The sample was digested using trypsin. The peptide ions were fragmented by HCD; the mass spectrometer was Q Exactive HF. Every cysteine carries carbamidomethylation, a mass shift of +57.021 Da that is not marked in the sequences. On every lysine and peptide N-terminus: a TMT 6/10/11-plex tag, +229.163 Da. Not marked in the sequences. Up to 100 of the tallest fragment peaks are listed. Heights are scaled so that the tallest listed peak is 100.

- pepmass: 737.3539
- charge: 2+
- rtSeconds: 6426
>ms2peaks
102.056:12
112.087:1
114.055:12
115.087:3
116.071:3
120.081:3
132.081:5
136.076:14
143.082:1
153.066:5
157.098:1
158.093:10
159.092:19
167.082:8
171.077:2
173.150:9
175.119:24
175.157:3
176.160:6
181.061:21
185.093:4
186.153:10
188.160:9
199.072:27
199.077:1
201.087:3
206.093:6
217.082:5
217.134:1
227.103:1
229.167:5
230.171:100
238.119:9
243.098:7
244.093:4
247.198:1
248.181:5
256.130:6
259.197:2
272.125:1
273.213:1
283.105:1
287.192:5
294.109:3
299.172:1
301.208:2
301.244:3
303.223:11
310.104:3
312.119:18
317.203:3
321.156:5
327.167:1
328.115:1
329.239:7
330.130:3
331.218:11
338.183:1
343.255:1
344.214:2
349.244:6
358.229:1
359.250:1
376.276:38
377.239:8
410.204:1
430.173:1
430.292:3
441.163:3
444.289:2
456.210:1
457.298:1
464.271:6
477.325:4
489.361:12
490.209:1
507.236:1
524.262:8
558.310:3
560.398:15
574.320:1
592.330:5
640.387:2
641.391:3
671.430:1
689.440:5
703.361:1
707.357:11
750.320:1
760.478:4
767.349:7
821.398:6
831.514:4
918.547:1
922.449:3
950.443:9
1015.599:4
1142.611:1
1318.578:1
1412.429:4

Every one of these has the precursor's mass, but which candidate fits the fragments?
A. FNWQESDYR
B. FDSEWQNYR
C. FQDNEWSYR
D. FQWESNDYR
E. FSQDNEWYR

Pick E, FSQDNEWYR. Matched b and y ions stand at 3 for A, 3 for B, 3 for C, 3 for D and 10 for E.

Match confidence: 99%
Peak identities:
102.056  imm. E
112.087  imm. R-NH3
120.081  imm. F
136.076  imm. Y
158.093  y1-NH3
159.092  imm. W
175.119  y1
230.171  intact tag
321.156  y2-NH3
338.183  y2
349.244  a1
377.239  b1
430.173  internal NEW
464.271  b2
507.236  y3-NH3
524.262  y3
574.320  b3-H2O
592.330  b3
707.357  b4
750.320  y5-NH3
767.349  y5
821.398  b5
922.449  a6
950.443  b6